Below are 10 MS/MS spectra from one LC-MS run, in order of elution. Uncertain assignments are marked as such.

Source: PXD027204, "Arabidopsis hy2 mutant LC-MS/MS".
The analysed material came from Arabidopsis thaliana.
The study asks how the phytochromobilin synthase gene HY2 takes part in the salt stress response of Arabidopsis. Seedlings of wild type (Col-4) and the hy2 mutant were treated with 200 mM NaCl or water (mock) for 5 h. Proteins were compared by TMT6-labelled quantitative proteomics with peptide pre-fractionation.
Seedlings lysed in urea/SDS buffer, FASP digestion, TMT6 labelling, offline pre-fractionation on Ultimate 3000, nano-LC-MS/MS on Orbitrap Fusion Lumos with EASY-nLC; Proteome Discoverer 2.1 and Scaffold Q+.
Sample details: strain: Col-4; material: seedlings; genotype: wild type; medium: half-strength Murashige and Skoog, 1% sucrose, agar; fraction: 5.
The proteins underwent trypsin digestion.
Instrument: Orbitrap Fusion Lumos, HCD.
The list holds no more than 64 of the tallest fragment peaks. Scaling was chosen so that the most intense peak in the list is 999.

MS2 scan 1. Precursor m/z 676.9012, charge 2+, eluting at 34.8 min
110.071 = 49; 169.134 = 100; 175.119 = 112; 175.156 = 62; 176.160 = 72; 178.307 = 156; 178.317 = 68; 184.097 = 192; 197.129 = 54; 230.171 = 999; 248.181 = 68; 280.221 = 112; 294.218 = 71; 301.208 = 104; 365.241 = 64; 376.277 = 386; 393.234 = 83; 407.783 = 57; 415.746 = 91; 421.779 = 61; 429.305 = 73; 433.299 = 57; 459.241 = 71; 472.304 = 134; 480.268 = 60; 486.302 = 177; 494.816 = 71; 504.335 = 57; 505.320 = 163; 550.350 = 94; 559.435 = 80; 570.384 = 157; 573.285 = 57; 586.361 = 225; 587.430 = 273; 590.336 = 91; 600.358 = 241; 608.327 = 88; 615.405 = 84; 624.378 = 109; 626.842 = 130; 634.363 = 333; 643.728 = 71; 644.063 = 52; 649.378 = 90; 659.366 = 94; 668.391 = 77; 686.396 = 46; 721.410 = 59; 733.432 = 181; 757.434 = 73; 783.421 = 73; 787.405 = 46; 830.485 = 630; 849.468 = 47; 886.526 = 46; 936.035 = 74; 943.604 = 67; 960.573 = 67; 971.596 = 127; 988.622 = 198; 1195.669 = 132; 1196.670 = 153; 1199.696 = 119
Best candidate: (+229.16)-YSQLQQK(+229.16) (confidence 0.90)
Calculated monoisotopic mass: 1351.7865 Da
Precursor error: +1.0 ppm
Precursor neutral mass: 1351.788 Da
Matched peaks:
230.17,cleaved tag
376.28,y1+
608.33,b3+
393.23,b1+
668.39,precursor-NH3++
960.57,y6+
365.24,a1+
480.27,b2+
721.41,b4+
504.34,y2+
849.47,b5+

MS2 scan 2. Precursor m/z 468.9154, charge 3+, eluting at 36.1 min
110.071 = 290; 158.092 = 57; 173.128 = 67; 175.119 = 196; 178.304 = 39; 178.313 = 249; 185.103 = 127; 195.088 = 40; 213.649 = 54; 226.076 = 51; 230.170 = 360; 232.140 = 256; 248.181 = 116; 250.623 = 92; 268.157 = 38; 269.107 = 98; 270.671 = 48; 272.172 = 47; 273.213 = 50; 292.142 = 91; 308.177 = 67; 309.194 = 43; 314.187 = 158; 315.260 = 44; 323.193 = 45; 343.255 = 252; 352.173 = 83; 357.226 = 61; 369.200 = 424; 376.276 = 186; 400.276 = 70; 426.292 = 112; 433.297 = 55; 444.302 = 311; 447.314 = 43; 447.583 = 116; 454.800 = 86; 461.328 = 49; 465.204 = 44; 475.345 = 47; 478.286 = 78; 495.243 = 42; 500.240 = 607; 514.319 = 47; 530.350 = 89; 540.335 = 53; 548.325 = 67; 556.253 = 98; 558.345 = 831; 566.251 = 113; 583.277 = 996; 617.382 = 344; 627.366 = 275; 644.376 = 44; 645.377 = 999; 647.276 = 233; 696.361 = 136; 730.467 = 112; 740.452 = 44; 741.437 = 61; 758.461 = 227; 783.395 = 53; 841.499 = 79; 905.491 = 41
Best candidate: (+229.16)-LTNSLM(+15.99)MHGR (confidence 0.99)
Calculated monoisotopic mass: 1403.7216 Da
Precursor error: +1.9 ppm
Precursor neutral mass: 1403.724 Da
Matched peaks:
645.38,b4+
583.28,y5-CH4SO+
558.35,b3+
500.24,y4+
369.20,y3+
230.17,cleaved tag
617.38,a4+
444.30,b2+
110.07,imm. H
627.37,b4-H2O+
232.14,y2+
343.26,b1+
647.28,y5+
758.46,b5+
175.12,y1+
696.36,y6-CH4SO+
185.10,y3++
447.58,precursor-CH4SO+++
426.29,b2-H2O+
730.47,a5+
269.11,int. MH
250.62,y4++
530.35,a3+
352.17,y3-NH3+
841.50,b6-CH4SO+
741.44,b5-NH3+
158.09,y1-NH3+
540.34,b3-H2O+
783.40,y7-CH4SO+
315.26,a1+
740.45,b5-H2O+
905.49,b6+
195.09,int. HG

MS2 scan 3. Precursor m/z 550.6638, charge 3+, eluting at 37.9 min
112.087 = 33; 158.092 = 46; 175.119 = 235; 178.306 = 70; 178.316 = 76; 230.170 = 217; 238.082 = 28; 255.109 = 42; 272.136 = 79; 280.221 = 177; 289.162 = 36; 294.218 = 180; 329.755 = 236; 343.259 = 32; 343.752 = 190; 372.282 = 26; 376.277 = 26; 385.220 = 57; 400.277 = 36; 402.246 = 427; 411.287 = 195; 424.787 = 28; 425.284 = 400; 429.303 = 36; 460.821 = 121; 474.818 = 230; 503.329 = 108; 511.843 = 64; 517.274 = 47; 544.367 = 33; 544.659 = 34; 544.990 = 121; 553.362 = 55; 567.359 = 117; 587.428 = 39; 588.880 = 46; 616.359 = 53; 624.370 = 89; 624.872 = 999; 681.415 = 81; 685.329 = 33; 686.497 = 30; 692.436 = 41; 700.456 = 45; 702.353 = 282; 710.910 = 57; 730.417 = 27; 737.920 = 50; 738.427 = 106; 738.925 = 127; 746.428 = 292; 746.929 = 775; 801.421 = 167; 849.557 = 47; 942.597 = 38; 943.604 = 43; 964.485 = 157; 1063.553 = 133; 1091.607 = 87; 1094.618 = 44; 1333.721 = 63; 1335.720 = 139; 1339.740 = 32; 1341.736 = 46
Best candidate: (+229.16)-K(+229.16)VYVGQDLNR (confidence 0.65) or (+229.16)-K(+229.16)VYVGQDINR (confidence 0.35)
The sequence fits with Ile and with Leu.
Precursor neutral mass: 1648.970 Da
Matched peaks for the first candidate:
624.87,b7++
402.25,y3+
425.28,b3++
702.35,y6+
175.12,y1+
474.82,b4++
230.17,cleaved tag
343.75,b2++
294.22,b1++
801.42,y7+
964.49,y8+
1063.55,y9+
544.99,precursor-NH3+++
567.36,b6++
503.33,b5++
681.42,b8++
272.14,y2-NH3+
385.22,y3-NH3+
616.36,b7-NH3++
849.56,b3+
517.27,y4+
158.09,y1-NH3+
587.43,b1+
289.16,y2+
544.66,precursor-H2O+++
685.33,y6-NH3+
112.09,imm. R-NH3
686.50,b2+

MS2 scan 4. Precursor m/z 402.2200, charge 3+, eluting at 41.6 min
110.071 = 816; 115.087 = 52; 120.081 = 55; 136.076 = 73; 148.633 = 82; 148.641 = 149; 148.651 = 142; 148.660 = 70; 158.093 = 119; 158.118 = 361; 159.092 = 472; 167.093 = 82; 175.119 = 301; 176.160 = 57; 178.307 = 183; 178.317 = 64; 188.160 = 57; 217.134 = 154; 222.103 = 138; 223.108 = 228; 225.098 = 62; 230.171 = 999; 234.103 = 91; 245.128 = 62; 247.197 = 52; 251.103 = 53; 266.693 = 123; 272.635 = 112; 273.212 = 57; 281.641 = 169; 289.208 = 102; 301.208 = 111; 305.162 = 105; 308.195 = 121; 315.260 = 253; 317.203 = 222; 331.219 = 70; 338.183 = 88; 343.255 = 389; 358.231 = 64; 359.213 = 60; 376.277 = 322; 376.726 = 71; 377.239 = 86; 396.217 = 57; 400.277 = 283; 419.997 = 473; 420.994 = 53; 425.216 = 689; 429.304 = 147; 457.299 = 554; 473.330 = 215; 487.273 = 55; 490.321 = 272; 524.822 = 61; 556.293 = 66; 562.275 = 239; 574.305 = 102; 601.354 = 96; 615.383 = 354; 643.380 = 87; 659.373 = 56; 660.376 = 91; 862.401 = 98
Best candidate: (+229.16)-LGGWHSYR (confidence 0.99)
Calculated monoisotopic mass: 1203.6352 Da
Precursor error: +2.5 ppm
Precursor neutral mass: 1203.638 Da
Matched peaks:
230.17,cleaved tag
110.07,imm. H
425.22,y3+
457.30,b3+
159.09,imm. W
343.26,b1+
615.38,a4+
175.12,y1+
400.28,b2+
315.26,a1+
562.28,y4+
223.11,int. SY-CO
281.64,y4++
429.30,a3+
158.09,y1-NH3+
272.64,y4-H2O++
862.40,y7+
338.18,y2+
643.38,b4+
136.08,imm. Y
225.10,int. HS
396.22,precursor-H2O+++
251.10,int. SY

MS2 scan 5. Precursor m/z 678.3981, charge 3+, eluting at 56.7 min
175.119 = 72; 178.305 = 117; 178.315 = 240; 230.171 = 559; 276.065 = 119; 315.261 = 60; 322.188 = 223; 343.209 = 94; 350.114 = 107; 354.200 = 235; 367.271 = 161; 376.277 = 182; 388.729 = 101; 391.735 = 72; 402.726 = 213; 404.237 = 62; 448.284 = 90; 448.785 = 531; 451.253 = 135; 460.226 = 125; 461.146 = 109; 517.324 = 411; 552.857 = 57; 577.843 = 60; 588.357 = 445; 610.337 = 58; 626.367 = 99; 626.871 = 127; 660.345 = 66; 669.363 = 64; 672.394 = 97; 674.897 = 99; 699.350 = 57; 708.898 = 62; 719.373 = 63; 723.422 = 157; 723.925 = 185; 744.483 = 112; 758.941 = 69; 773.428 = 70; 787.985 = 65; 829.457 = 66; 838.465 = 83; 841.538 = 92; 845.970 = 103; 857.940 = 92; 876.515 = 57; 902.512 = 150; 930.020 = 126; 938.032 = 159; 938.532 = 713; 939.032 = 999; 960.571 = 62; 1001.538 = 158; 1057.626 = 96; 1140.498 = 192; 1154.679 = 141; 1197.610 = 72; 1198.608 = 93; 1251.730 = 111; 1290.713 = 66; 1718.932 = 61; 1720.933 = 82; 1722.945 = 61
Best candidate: (+229.16)-LAEQEEK(+229.16)ELEK(+229.16) (confidence 0.55) or something else (confidence 0.45)
Precursor neutral mass: 2032.172 Da
Matched peaks:
230.17,cleaved tag
376.28,y1+
845.97,y10++
672.39,precursor-H2O+++
829.46,b10++
315.26,a1+
552.86,y5++

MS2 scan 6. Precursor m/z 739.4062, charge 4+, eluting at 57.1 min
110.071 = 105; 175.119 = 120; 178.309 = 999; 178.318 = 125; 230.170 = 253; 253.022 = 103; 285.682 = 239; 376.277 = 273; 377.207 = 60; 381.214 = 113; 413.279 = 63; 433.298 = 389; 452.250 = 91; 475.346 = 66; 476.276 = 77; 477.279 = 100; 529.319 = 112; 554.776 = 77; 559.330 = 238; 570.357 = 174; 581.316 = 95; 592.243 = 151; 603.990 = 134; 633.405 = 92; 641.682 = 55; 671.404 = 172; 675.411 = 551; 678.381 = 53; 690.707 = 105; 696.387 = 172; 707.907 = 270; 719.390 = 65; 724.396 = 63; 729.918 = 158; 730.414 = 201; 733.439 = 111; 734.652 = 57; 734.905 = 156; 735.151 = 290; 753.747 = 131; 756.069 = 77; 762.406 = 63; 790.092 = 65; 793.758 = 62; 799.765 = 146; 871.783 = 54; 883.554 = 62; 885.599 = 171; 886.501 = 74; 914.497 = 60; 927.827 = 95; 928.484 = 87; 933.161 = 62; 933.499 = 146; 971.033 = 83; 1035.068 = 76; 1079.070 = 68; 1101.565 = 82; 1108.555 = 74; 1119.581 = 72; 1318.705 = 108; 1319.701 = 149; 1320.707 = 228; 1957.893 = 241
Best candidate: (+229.16)-ITDHPEADK(+229.16)FQSLQSQTHGK(+229.16) (confidence 0.99)
Calculated monoisotopic mass: 2953.5866 Da
Precursor error: +3.1 ppm
Precursor neutral mass: 2953.596 Da
Matched peaks:
433.30,y2+
735.15,precursor-NH3++++
376.28,y1+
230.17,cleaved tag
285.68,y3++
559.33,b3+
570.36,y3+
696.39,b4+
671.40,y4+
734.91,precursor-H2O++++
753.75,y16+++
110.07,imm. H
971.03,b13++
554.78,b8++
1035.07,b14++
886.50,y6+
1108.56,b8+
719.39,b15+++
724.40,b9-H2O++
914.50,b12++
678.38,y14+++

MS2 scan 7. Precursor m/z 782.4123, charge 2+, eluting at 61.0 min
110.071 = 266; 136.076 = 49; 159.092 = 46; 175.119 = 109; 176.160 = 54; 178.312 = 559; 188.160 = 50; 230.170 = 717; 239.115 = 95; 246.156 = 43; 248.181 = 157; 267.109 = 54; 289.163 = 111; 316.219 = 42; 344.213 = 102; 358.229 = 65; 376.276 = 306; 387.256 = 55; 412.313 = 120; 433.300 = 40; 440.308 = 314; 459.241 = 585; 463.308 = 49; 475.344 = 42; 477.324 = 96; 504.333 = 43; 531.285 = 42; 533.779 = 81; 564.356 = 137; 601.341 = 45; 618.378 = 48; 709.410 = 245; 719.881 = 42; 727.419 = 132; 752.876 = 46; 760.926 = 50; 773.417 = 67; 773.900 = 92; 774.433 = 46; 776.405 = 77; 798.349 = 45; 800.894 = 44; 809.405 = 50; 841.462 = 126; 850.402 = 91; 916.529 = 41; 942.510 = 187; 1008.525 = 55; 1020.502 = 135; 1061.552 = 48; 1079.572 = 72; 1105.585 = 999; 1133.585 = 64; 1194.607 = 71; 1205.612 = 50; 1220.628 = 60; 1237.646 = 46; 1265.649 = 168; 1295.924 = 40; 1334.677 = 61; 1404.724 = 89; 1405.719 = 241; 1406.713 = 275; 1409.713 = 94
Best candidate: (+229.16)-NDPMYLGLQQR (confidence 0.99)
Calculated monoisotopic mass: 1562.8078 Da
Precursor error: +1.4 ppm
Precursor neutral mass: 1562.810 Da
Matched peaks:
1105.59,y9+
230.17,cleaved tag
459.24,b2+
1020.50,b7+
175.12,y1+
344.21,b1+
773.90,precursor-NH3++
850.40,b5+
773.42,precursor-H2O++
1133.59,b8+
1008.53,y8+
136.08,imm. Y
601.34,y5+
316.22,a1+

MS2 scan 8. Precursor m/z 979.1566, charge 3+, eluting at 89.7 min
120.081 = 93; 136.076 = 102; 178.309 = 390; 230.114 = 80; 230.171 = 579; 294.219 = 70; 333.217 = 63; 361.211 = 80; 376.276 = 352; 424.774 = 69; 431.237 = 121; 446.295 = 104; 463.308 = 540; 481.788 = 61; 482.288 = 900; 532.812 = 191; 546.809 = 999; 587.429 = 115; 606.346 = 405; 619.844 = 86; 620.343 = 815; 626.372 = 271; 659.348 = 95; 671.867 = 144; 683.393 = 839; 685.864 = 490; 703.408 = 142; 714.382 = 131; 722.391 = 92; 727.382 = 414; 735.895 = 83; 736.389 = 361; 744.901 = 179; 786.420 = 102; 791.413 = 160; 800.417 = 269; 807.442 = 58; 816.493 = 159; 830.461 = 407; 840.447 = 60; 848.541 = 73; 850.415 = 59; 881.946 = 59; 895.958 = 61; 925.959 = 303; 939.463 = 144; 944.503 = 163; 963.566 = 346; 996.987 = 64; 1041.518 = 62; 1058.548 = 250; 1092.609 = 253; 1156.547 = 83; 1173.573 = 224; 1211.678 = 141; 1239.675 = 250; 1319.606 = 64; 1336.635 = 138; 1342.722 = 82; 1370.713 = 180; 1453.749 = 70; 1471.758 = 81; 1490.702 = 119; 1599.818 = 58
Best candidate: (+229.16)-K(+229.16)FNDEFMTQYDNNFGYSK(+229.16) (confidence 0.99)
Calculated monoisotopic mass: 2934.4467 Da
Precursor error: +0.4 ppm
Precursor neutral mass: 2934.448 Da
Matched peaks:
546.81,b5++
482.29,b4++
683.39,y4+
620.34,b6++
230.17,cleaved tag
463.31,y2+
685.86,b7++
727.38,b8-H2O++
830.46,y5+
736.39,b8++
376.28,y1+
963.57,b4+
626.37,y3+
800.42,b9++
1092.61,b5+
1239.68,b6+
1058.55,y7+
1173.57,y8+
1370.71,b7+
944.50,y6+
791.41,b9-H2O++
939.46,b11++
1211.68,a6+
1336.64,y9+
587.43,b1+
136.08,imm. Y
120.08,imm. F
1156.55,y8-NH3+
1342.72,a7+
1471.76,b8+
230.11,int. TQ
848.54,b3+
1453.75,b8-H2O+
294.22,b1++
424.77,b3++
1319.61,y9-NH3+
1041.52,y7-NH3+
881.95,b10++
1599.82,b9+

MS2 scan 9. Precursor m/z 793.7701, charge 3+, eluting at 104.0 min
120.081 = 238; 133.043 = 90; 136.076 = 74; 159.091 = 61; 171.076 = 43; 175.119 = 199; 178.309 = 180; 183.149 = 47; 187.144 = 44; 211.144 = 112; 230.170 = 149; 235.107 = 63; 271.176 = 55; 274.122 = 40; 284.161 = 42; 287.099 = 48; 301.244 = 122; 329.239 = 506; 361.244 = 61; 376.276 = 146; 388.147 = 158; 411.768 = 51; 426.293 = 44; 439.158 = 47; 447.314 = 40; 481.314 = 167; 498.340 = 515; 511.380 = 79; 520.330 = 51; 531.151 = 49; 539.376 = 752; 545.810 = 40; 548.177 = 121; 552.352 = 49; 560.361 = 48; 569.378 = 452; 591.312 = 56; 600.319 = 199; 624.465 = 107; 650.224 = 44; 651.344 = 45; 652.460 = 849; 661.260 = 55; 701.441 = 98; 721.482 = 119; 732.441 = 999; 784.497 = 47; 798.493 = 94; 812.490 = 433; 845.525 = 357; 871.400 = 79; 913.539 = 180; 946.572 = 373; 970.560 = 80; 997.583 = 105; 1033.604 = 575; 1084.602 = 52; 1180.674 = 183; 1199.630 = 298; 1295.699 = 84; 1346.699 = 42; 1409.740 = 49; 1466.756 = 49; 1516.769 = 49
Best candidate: (+229.16)-VPIIC(+57.02)TGNDFSTLYAPLIR (confidence 0.99)
Calculated monoisotopic mass: 2378.2871 Da
Precursor error: +0.6 ppm
Precursor neutral mass: 2378.288 Da
Matched peaks:
732.44,y6+
652.46,b4+
539.38,b3+
1033.60,y9+
498.34,y4+
329.24,b1+
569.38,y5+
812.49,b5+
946.57,y8+
845.53,y7+
1199.63,b9+
120.08,imm. F
175.12,y1+
1180.67,y10+
913.54,b6+
481.31,y4-NH3+
388.15,int. TGND
230.17,cleaved tag
301.24,a1+
211.14,int. PI
624.47,a4+
133.04,imm. C(cam)
1295.70,y11+
970.56,b7+
511.38,a3+
136.08,imm. Y
235.11,int. FS
271.18,y2-NH3+
1084.60,b8+
1516.77,b12-H2O+
1409.74,y12+
1466.76,y13+
552.35,y5-NH3+
287.10,int. GND
784.50,a5+
183.15,int. PI-CO
426.29,b2+
1346.70,b10+
274.12,int. IC(+57.02)

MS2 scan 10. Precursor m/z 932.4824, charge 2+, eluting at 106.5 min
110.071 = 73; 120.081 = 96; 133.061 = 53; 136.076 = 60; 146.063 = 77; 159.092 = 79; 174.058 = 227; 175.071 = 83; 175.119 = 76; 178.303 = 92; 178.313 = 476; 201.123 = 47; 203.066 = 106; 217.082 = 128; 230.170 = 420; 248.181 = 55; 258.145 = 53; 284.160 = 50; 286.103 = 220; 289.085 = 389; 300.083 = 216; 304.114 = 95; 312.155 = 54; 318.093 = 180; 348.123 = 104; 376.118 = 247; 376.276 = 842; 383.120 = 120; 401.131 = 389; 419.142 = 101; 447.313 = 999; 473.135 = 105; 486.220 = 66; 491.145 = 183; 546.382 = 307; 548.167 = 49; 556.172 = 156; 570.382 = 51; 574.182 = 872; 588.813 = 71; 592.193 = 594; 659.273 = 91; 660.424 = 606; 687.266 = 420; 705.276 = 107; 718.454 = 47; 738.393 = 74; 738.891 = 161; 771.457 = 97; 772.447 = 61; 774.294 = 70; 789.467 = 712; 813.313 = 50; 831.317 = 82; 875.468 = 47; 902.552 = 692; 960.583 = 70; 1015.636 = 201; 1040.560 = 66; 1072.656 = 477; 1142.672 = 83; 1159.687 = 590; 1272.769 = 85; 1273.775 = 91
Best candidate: (+42.01)-MDSDTLSGLLENVAK(+229.16) (confidence 0.99)
Calculated monoisotopic mass: 1862.9498 Da
Precursor error: +0.2 ppm
Precursor neutral mass: 1862.950 Da
Matched peaks:
447.31,y2+
574.18,b5-H2O+
376.28,y1+
789.47,y5+
902.55,y6+
660.42,y4+
592.19,b5+
1159.69,y9+
1072.66,y8+
687.27,b6-H2O+
230.17,cleaved tag
289.09,b2+
546.38,y3+
376.12,b3+
174.06,b1+
286.10,int. SDT-H2O
300.08,int. DSD-H2O
1015.64,y7+
491.15,b4+
318.09,int. DSD
217.08,int. DT
705.28,b6+
203.07,int. DS
473.14,b4-H2O+
348.12,a3+
419.14,int. DSDT
771.46,y5-H2O+
304.11,int. SDT
1273.78,y10+ isotope
1272.77,y10+
1142.67,y9-NH3+
175.07,int. DS-CO
831.32,b8-H2O+
146.06,a1+
774.29,b7-H2O+
772.45,y5-NH3+
258.15,int. LSG
201.12,int. LS